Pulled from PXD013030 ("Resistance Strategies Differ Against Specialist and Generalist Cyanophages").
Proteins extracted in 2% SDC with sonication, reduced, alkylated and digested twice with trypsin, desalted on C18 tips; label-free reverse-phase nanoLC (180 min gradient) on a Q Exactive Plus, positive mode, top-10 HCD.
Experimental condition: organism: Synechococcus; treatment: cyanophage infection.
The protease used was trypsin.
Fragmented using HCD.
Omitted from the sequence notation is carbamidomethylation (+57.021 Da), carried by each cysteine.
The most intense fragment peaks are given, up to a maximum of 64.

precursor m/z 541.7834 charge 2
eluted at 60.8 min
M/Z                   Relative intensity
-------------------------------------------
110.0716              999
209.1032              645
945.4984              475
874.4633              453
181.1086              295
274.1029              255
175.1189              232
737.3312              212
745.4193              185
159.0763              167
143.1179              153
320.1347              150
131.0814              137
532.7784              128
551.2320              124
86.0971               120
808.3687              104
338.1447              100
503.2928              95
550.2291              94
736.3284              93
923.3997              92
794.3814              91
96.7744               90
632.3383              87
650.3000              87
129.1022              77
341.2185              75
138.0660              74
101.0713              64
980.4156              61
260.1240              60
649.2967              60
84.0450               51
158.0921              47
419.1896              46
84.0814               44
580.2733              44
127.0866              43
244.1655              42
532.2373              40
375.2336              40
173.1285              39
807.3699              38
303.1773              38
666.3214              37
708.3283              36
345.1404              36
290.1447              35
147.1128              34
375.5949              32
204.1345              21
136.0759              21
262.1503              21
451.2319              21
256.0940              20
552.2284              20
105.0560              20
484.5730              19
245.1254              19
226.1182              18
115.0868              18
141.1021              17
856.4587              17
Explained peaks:
  175.1189 y1 +R
  262.1503 y2 +S
  375.2336 y3 +I
  503.2928 y4 +Q
  632.3383 y5 +E
  745.4193 y6 +L
  874.4633 y7 +E
  945.4984 y8 +A
  209.1032 b2 +HA
  338.1447 b3 +E
  451.2319 b4 +L
  226.1182 b4(2+)
  580.2733 b5 +E
  708.3283 b6 +Q
  158.0921 y1-17
  245.1254 y2-17
  856.4587 y7-18
  320.1347 b3-18
  181.1086 a2
  532.7784 parent-18(2+)
  84.0450 immonium E-18
  86.0971 immonium L/I
  101.0713 immonium Q
  110.0716 immonium H
Top candidate: HAELEQISR
Probability correct: 99%
Alternative assignments: n/a
Theoretical neutral mass: 1081.5516 Da; Error: +0.6 ppm; Backbone bonds with an ion: 8 of 8; Precursor neutral mass: 1081.552 Da; Stretches of unproven order: none